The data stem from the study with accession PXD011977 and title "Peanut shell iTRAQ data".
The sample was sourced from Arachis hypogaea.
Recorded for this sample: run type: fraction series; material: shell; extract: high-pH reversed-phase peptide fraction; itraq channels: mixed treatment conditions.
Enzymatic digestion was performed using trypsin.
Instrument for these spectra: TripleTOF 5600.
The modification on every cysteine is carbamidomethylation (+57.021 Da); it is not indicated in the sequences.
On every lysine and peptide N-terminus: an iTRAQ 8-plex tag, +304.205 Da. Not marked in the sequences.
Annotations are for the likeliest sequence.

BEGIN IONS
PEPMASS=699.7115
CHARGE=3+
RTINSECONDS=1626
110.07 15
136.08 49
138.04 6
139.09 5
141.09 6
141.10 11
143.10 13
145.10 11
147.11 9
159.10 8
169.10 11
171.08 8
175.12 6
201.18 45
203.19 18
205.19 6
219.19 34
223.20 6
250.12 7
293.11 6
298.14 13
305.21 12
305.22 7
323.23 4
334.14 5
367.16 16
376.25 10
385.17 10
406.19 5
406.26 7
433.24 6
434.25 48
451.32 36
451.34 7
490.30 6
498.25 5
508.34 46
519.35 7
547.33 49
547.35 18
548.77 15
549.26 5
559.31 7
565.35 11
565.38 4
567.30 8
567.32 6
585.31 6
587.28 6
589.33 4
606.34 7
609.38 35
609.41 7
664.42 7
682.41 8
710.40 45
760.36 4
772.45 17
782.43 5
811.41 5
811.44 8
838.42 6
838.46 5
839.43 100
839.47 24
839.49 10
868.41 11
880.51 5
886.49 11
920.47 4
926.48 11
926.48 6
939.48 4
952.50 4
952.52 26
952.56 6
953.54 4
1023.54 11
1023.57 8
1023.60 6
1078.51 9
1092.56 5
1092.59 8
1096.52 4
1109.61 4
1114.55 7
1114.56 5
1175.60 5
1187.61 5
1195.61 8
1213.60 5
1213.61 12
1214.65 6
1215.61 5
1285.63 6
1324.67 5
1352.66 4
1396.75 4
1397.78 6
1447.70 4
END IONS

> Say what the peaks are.
mz,ion
451.32,y1 +K
508.34,y2 +G
609.38,y3 +T
772.45,y4 +Y
886.49,y5 +N
434.25,b1 +E
547.33,b2 +L
710.40,b3 +Y
839.43,b4 +E
952.52,b5 +I
1023.57,b6 +A
1092.59,b7-H2O
406.26,a1
519.35,a2
682.41,a3
811.44,a4
293.11,internal YE
406.19,internal LYE
136.08,immonium Y
305.21,cleaved tag

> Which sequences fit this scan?
1. ELYEIASTNYTGK | 0.99

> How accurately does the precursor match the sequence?
Taking 699.7156 as the calculated m/z, the error equals -5.9 ppm.

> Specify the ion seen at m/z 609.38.
m/z 609.38: y3, the last 3 residues (TGK), charge 1+.

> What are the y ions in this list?
y1, y2, y3, y4 and y5.